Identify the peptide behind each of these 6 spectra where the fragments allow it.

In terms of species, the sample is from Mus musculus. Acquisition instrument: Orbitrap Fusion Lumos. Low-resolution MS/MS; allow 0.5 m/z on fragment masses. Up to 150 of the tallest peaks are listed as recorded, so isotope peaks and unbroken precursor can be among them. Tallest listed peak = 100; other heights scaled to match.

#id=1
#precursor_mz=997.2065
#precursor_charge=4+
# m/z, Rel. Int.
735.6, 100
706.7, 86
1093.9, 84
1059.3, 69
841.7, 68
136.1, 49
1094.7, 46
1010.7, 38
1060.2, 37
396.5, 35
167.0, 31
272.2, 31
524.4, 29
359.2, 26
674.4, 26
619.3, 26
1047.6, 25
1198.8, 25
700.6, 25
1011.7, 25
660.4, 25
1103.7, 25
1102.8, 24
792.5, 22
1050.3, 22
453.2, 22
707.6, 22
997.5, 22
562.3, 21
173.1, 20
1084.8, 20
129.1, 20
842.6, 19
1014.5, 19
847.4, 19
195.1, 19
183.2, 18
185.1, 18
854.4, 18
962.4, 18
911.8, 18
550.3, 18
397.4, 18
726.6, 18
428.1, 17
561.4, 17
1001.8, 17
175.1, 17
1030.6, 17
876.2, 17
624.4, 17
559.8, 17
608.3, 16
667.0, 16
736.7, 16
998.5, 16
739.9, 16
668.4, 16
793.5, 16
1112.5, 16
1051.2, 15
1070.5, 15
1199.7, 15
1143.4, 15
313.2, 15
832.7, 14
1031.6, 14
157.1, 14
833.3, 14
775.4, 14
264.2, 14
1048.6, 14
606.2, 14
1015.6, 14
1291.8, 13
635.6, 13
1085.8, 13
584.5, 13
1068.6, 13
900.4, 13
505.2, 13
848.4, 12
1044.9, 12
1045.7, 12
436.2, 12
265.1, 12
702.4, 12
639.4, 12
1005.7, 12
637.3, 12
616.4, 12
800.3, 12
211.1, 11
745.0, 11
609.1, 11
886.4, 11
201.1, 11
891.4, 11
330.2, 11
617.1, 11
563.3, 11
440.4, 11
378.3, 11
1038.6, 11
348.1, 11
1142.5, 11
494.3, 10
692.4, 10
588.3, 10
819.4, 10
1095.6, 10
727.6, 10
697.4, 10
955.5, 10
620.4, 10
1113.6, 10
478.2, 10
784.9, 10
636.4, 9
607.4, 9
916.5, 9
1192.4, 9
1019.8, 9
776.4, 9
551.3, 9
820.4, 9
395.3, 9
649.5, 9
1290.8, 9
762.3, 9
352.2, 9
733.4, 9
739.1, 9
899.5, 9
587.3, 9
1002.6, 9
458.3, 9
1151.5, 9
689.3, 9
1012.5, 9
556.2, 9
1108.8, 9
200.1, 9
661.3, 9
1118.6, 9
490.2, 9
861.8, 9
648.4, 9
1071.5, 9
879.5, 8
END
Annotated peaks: -
Proposed sequence: not identified
Measured neutral mass: 3984.797 Da

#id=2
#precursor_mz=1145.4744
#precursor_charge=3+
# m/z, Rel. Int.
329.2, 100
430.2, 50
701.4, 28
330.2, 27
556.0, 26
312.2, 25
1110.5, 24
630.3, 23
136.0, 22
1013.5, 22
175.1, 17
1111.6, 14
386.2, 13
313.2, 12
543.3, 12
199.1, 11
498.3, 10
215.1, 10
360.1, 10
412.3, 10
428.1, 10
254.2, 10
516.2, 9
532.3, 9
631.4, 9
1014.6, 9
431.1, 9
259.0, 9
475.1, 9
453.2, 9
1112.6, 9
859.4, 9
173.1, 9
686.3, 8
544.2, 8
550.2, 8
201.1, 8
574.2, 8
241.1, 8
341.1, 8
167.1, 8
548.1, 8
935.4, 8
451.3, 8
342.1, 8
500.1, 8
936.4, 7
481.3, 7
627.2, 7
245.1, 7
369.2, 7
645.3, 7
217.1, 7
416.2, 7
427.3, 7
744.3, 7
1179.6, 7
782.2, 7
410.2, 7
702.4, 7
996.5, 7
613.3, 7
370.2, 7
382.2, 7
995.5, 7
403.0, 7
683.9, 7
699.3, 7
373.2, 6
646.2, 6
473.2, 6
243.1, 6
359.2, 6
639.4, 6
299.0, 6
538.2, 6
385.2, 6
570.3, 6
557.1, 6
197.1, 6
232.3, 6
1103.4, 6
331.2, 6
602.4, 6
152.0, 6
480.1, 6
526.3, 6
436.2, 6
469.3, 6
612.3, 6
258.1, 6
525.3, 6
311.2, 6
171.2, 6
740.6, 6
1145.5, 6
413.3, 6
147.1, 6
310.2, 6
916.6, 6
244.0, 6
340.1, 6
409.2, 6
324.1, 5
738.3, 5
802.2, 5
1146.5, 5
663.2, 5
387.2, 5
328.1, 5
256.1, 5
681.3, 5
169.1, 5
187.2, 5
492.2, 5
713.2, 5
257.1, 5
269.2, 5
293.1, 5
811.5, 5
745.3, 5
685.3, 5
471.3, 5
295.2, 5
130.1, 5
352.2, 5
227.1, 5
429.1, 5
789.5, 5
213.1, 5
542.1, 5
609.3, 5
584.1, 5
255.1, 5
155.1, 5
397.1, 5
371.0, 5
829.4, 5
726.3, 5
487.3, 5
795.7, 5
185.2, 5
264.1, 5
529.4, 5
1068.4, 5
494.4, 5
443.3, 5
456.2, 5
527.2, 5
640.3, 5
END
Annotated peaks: 175.1 -> y1 | 329.2 -> y3 | 430.2 -> y4 | 543.3 -> y5 | 630.3 -> y6 | 701.4 -> y7 | 829.4 -> y8 | 1013.5 -> y10 | 1110.5 -> y11 | 556.0 -> y11(2+) | 171.2 -> b2 | 258.1 -> b3 | 516.2 -> b5 | 645.3 -> b6 | 744.3 -> b7 | 859.4 -> b8 | 1103.4 -> b10 | 215.1 -> y2-NH3 | 312.2 -> y3-NH3 | 412.3 -> y4-H2O | 1179.6 -> y12-H3PO4 | 627.2 -> b6-H2O | 498.3 -> b5-H2O or y10-H2O(2+) | 431.1 -> y4 isotope | 631.4 -> y6 isotope | 702.4 -> y7 isotope | 1014.6 -> y10 isotope | 1111.6 -> y11 isotope
Proposed sequence: LGSEEEVDEDLTVDESS[Phospho]QDS[Phospho]PPSQASLTPGR
Match confidence: about even, 40%
Lower-ranked matches: LGSEEEVDEDLTVDES[Phospho]SQDS[Phospho]PPSQASLTPGR (less likely, 30%); LGSEEEVDEDLT[Phospho]VDESSQDS[Phospho]PPSQASLTPGR (less likely, 25%)
The fragments leave the site open.
Measured neutral mass: 3433.401 Da

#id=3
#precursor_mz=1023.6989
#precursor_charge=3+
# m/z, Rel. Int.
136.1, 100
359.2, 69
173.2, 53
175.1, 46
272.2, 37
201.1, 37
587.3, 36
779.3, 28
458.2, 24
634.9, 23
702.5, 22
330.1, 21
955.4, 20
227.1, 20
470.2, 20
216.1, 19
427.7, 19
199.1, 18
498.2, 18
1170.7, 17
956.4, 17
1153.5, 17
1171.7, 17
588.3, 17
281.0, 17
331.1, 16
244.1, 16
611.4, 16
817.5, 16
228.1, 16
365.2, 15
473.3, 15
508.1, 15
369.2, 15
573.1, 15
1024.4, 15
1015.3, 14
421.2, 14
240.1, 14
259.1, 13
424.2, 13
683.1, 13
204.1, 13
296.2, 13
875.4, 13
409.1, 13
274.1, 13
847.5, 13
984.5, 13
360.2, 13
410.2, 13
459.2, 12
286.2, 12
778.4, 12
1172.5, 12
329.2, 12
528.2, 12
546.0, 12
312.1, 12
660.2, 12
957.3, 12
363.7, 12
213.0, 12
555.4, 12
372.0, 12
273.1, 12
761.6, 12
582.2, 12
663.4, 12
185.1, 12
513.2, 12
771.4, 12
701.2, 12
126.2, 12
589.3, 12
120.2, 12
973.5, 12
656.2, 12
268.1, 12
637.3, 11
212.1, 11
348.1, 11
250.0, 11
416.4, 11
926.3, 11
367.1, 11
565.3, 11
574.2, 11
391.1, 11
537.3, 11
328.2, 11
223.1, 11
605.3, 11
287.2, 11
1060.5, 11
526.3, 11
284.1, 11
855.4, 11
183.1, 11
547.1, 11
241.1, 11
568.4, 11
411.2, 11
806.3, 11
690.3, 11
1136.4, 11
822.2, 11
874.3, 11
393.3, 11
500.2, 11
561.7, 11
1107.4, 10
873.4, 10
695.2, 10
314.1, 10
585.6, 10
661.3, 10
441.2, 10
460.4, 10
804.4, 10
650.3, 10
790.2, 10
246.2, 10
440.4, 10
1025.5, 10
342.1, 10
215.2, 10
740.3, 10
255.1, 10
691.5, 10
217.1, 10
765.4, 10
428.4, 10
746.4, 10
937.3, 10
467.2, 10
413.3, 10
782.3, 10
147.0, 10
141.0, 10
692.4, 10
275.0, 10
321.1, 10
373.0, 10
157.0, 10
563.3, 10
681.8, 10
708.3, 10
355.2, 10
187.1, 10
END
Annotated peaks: -
Proposed sequence: unknown
Measured neutral mass: 3068.075 Da

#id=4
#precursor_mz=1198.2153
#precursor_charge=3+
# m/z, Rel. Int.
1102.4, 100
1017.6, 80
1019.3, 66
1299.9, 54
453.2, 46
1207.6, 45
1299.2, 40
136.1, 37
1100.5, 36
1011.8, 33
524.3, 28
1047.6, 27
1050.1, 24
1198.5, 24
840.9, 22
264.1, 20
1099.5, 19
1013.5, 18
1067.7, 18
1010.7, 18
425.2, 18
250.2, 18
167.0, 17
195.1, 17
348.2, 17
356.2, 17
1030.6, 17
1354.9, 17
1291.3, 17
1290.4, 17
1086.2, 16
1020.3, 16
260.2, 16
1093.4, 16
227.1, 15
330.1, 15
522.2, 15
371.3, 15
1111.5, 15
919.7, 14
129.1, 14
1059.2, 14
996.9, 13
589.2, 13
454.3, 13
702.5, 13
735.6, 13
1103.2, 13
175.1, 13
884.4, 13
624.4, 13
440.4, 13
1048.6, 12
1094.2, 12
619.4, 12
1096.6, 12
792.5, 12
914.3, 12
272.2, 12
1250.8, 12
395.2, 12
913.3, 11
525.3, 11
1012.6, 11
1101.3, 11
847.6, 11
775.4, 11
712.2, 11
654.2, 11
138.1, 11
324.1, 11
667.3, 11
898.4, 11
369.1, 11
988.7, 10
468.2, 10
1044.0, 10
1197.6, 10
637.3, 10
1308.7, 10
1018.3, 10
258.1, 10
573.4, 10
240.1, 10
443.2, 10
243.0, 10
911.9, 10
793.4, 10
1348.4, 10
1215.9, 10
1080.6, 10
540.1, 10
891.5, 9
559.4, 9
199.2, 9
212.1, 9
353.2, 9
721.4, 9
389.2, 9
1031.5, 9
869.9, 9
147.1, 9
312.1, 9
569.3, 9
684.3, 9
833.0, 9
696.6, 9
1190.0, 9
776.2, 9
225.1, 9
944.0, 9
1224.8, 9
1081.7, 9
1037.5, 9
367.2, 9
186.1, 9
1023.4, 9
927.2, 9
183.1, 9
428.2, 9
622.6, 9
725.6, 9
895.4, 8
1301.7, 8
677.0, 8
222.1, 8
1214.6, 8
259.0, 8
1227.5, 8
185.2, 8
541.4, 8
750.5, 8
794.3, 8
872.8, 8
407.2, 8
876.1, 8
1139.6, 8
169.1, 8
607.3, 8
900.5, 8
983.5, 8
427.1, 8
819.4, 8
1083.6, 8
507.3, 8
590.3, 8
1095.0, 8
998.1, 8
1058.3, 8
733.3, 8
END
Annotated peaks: 175.1 -> y1 | 272.2 -> y2 | 428.2 -> y3 | 624.4 -> y5 | 792.5 -> y7 | 1047.6 -> y10 | 840.9 -> y16(2+) | 1019.3 -> y20(2+) | 1299.9 -> y25(2+) | 913.3 -> b16(2+) | 1013.5 -> b19-H3PO4(2+) | 1308.7 -> b25-H3PO4(2+) | 348.2 -> b3-H3PO4 or y6(2+) | 1017.6 -> y29(3+) or y30-H3PO4(3+) | 1048.6 -> y10 isotope
Proposed sequence: T[Phospho]PS[Phospho]PPEEPS[Phospho]PLPSPTASPNHTLAPASPAPVRPR
Match confidence: about even, 45%
Lower-ranked matches: T[Phospho]PS[Phospho]PPEEPSPLPS[Phospho]PTASPNHTLAPASPAPVRPR (about even, 40%)
The fragments leave the site open.
Measured neutral mass: 3591.624 Da

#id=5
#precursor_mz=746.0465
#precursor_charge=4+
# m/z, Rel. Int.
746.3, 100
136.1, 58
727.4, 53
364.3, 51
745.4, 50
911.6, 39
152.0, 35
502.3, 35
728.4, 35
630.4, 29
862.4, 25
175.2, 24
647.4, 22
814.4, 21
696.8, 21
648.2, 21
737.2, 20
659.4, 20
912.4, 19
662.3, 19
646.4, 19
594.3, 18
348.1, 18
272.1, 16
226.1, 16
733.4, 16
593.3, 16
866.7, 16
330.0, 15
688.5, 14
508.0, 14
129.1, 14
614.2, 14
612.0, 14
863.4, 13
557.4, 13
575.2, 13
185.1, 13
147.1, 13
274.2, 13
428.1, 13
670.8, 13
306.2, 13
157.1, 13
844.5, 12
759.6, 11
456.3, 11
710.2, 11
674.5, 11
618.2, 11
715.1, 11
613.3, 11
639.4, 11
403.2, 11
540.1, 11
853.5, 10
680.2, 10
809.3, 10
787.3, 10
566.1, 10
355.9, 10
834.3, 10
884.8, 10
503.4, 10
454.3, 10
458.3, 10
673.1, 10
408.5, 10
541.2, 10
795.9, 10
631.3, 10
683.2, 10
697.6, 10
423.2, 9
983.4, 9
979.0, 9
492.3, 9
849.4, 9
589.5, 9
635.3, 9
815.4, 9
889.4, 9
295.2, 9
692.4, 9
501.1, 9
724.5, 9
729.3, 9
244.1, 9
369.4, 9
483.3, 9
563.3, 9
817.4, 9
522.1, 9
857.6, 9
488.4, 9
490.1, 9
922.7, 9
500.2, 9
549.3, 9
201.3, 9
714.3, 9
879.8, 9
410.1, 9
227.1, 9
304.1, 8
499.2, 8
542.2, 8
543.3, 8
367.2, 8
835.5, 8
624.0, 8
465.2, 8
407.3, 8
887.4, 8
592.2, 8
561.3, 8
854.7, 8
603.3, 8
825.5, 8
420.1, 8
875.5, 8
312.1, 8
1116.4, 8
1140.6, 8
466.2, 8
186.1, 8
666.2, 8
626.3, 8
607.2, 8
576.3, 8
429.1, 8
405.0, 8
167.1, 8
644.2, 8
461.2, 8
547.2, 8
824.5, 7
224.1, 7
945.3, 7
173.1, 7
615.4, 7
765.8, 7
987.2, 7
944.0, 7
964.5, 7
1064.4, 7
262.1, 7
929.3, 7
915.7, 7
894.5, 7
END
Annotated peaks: 175.2 -> y1 | 274.2 -> y2 | 403.2 -> y3 | 502.3 -> y4 | 630.4 -> y5 | 727.4 -> y6 | 364.3 -> y6(2+) | 814.4 -> y7 | 911.6 -> y8 | 1140.6 -> y11 | 244.1 -> b2 | 575.2 -> b5 | 646.4 -> b6 | 733.4 -> b7 | 862.4 -> b8 | 157.1 -> y1-H2O | 894.5 -> y8-NH3 | 226.1 -> b2-H2O | 503.4 -> y4 isotope | 631.3 -> y5 isotope | 815.4 -> y7 isotope | 863.4 -> b8 isotope | 912.4 -> y8 isotope
Proposed sequence: SRDESASET[Phospho]S[Phospho]T[Phospho]PSEHSAAPSPQVEVR
Match confidence: less likely, 20%
Lower-ranked matches: SRDESASETS[Phospho]T[Phospho]PS[Phospho]EHSAAPSPQVEVR (less likely, 15%); SRDESASETS[Phospho]T[Phospho]PSEHS[Phospho]AAPSPQVEVR (less likely, 15%); SRDESASET[Phospho]ST[Phospho]PS[Phospho]EHSAAPSPQVEVR (less likely, 10%)
The fragments leave the site open.
Measured neutral mass: 2980.157 Da

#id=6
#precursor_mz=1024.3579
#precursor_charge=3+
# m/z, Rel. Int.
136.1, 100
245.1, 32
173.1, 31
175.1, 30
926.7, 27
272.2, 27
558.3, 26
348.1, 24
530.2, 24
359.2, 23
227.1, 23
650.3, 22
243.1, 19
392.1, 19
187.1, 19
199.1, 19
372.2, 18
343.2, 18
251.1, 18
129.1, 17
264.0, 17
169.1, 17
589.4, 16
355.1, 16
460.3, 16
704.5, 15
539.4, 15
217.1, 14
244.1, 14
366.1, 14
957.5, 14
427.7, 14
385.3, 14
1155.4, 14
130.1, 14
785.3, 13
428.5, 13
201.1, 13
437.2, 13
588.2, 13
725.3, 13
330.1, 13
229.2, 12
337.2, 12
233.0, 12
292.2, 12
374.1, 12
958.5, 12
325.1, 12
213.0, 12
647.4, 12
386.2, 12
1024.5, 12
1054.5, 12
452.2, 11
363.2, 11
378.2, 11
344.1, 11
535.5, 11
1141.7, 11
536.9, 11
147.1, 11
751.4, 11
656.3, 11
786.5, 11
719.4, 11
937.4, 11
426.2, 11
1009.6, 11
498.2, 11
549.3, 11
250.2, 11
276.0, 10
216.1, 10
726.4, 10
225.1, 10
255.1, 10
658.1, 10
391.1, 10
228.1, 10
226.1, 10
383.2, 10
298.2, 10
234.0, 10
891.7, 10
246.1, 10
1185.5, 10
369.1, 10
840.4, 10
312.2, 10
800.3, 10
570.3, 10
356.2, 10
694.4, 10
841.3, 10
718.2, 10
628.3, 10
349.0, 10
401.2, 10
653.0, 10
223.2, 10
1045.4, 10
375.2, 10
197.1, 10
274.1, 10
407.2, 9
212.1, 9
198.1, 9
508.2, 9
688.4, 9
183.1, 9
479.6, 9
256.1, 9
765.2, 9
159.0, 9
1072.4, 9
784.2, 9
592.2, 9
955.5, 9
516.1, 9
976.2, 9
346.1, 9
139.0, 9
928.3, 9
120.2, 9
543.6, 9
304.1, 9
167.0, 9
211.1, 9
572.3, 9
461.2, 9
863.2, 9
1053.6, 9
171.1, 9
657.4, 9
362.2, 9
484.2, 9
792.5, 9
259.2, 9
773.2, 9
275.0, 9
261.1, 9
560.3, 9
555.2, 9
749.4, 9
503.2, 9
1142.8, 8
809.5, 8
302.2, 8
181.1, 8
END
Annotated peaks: -
Proposed sequence: no reliable match
Measured neutral mass: 3070.052 Da